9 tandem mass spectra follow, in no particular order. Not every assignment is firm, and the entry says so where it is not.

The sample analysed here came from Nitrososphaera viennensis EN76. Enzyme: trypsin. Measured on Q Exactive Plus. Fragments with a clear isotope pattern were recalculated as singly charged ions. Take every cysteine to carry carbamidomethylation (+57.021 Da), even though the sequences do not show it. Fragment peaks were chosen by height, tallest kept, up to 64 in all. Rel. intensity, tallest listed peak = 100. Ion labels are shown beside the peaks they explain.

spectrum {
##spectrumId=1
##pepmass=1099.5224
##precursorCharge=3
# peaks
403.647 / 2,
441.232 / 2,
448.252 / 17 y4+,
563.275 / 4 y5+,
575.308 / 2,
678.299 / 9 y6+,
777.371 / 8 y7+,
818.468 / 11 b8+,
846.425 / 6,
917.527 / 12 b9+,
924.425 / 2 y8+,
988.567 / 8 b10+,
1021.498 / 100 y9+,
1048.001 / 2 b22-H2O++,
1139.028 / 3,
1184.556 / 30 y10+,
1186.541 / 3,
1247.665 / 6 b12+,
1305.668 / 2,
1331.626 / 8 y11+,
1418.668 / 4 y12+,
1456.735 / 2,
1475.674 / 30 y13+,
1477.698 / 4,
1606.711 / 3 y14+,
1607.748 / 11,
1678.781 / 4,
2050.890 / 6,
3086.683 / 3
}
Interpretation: HGRLPSAVVACVGGGSNAMGSFYPFVDDSSVR
Confidence: high, 90%

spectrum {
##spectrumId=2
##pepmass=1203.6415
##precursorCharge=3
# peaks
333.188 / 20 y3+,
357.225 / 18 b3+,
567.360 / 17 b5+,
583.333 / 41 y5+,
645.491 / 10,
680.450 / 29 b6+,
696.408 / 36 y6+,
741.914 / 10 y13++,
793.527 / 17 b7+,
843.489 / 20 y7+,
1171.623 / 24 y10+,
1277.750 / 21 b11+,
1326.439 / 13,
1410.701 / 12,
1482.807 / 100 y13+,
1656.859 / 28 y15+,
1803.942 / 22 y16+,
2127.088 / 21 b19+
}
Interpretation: RSLPILLQNIEAEQAEFSSPTLNDVFIHLTGR
Confidence: high, 90%

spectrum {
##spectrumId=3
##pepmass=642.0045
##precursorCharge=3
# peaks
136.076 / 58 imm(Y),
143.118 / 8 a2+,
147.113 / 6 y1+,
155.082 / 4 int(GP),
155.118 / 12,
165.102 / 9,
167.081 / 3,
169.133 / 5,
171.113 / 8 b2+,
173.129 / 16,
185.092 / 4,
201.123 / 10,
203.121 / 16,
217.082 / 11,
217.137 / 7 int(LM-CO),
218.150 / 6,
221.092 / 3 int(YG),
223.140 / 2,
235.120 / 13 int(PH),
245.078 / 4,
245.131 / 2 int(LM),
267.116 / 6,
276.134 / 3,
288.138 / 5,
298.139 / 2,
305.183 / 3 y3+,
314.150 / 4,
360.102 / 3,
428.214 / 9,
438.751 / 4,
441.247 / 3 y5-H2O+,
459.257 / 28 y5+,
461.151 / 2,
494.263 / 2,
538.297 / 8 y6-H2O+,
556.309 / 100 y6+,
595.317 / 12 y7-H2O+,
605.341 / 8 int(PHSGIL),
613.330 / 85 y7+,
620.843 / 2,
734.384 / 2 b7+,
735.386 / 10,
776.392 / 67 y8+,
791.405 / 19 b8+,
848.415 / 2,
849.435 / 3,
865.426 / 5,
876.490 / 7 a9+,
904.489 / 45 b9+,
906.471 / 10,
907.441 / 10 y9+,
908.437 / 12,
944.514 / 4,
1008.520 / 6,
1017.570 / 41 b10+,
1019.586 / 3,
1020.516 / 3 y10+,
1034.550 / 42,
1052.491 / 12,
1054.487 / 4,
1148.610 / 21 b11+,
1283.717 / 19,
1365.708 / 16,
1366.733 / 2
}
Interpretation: LGIEPHSGILMYGPPGTGK
Confidence: very high, 99%

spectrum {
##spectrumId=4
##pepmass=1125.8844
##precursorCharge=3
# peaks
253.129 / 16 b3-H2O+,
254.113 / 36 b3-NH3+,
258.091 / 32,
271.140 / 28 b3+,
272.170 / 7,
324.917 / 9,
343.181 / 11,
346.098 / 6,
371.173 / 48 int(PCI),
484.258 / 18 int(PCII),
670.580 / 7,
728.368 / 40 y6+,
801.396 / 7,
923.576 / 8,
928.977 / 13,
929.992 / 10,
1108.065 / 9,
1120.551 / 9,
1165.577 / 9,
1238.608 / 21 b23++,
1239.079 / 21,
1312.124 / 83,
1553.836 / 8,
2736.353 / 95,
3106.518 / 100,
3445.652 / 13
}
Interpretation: QAAPCIIFFDEIDAIAPVRGGSFGDSHVTER
Confidence: low, 60%

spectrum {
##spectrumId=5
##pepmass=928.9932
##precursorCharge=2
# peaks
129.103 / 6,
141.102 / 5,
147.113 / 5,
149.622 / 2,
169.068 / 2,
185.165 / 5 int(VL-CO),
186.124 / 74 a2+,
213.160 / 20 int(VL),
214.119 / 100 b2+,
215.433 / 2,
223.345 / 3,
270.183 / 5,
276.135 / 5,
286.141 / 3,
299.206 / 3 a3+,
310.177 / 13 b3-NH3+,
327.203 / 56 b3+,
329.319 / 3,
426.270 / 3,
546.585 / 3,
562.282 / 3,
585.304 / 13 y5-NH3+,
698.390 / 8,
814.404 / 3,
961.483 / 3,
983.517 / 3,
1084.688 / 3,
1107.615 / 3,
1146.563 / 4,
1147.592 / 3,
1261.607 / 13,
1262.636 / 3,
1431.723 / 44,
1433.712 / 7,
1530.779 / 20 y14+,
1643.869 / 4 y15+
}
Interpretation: NVLDRDLATLSGGELQR
Confidence: low, 60%

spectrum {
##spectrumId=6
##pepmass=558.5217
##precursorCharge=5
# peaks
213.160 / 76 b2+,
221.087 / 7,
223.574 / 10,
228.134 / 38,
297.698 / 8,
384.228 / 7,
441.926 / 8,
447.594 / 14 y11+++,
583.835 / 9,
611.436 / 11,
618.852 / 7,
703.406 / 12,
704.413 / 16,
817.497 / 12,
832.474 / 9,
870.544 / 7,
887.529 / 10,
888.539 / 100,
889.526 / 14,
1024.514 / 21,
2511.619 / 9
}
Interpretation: VIVIAATNRPNAIDPALRRPGRFDR
Confidence: low, 60%

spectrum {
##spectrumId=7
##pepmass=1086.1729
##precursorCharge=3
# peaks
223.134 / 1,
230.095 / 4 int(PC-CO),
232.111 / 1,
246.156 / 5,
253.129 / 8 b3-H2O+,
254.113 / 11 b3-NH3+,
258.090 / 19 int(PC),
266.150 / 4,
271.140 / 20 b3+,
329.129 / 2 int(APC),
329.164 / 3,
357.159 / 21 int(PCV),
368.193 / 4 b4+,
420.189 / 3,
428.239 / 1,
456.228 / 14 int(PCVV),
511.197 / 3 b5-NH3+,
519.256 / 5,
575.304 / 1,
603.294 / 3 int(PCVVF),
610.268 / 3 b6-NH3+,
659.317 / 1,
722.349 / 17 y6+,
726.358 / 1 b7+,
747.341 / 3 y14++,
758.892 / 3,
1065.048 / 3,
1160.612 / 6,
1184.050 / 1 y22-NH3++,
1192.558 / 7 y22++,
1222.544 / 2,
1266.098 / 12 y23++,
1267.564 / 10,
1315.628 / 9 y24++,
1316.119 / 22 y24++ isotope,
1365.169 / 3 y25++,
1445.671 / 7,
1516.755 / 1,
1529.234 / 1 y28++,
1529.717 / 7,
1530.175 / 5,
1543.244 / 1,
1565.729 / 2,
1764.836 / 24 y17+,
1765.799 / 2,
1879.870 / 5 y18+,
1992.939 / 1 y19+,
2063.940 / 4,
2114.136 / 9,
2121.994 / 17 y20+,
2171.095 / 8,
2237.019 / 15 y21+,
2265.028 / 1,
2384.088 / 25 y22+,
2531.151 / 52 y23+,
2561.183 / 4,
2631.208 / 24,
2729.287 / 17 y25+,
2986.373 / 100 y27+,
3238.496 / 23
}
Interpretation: QAAPCVVFFDEIDSIAPTRGMGGDSMVTER
Confidence: high, 90%

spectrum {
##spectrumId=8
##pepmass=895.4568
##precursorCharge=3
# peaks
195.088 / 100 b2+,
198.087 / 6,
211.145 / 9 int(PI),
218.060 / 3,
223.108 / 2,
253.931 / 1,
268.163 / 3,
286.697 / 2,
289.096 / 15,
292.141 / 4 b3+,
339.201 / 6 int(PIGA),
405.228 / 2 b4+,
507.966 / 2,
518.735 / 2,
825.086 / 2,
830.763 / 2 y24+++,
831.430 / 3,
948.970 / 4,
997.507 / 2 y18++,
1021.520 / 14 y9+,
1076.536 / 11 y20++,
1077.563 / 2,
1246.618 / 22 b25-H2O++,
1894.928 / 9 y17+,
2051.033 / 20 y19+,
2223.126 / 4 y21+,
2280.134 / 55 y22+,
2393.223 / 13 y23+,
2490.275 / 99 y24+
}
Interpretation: GHPIGATGVGQVVEVFDQFTGRAGER
Confidence: high, 90%

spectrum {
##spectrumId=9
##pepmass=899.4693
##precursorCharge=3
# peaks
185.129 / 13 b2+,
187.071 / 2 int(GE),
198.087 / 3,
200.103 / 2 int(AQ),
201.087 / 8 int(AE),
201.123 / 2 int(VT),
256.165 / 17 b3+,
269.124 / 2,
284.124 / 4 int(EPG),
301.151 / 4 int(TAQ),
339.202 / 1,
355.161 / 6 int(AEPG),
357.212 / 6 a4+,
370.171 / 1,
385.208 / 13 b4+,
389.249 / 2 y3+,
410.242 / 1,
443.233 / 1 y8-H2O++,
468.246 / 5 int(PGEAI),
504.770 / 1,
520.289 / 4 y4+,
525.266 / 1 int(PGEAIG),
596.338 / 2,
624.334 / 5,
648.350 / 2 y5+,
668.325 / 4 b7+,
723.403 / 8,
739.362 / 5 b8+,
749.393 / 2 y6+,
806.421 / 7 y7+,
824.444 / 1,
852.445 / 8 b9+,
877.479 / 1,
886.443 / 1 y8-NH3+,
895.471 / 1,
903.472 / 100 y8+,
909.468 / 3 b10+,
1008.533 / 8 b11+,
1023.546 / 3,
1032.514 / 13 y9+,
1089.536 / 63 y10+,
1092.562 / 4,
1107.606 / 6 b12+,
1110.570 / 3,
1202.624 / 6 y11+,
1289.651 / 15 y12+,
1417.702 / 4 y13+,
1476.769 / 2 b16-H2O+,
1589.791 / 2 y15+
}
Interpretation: ALAEPGEAIGVVTAQSIGEPGTQMTLR
Confidence: very high, 99%